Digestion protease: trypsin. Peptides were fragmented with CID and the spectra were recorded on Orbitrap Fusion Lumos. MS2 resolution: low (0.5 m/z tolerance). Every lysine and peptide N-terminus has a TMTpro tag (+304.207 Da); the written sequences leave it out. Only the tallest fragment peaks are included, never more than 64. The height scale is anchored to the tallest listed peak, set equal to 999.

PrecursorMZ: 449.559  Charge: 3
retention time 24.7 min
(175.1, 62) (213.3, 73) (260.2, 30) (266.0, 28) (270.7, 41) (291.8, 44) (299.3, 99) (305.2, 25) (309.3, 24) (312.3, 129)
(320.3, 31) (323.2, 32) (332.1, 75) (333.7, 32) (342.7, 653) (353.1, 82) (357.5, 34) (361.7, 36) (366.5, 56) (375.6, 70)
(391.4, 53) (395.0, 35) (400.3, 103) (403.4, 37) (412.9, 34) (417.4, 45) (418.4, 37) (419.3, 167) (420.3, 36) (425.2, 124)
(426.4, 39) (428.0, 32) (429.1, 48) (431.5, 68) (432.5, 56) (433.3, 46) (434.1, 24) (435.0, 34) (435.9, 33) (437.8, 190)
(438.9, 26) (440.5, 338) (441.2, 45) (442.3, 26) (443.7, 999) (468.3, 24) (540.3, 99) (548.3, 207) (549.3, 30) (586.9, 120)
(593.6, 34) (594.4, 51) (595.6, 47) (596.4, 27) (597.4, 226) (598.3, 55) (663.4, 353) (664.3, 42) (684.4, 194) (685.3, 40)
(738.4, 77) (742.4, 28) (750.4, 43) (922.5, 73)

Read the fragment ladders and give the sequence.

In neutral form, the 3+ precursor at m/z 449.559 has a mass of 1345.655 Da.

y ions: C-terminus first, starting mass water plus a proton (19.018):
y1 175.1: +156.1 = R
y2 312.3: +137.2 = H
y3 425.2: +112.9 = L/I
y4 540.3: +115.1 = D
y5 597.4: +57.1 = G
y6 684.4: +87.0 = S
Delta mass, final y ion to intact peptide (MH+): 662.3 = an unassigned stretch

Starting from a proton (1.007), the b series reads from the N-terminus:
b1 419.3: +418.3 = N with the terminal +304.21
b2 548.3: +129.0 = E
b3 663.4: +115.1 = D
b4 750.4: +87.0 = S
b6 922.5: +172.1 = a gap that could be A + T, or D + G
Spacing between the final b ion and MH+ minus water: 406.2 = an unassigned stretch

It matches NEDSGDIHR, which is 1345.655 Da by calculation. Telling L from I takes more than these masses.

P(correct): 0.99
Ion assignments:
mz,ion
443.7,prec-H2O+++
342.7,y6++
663.4,b3
597.4,y5
548.3,b2
684.4,y6
419.3,b1
312.3,y2
425.2,y3
586.9,b8++
400.3,y7++
540.3,y4
299.3,y5++
922.5,b6
175.1,y1
598.3,y5 M+1
750.4,b4
664.3,b3 M+1
270.7,y4++
685.3,y6 M+1
426.4,y3 M+1
420.3,b1 M+1
549.3,b2 M+1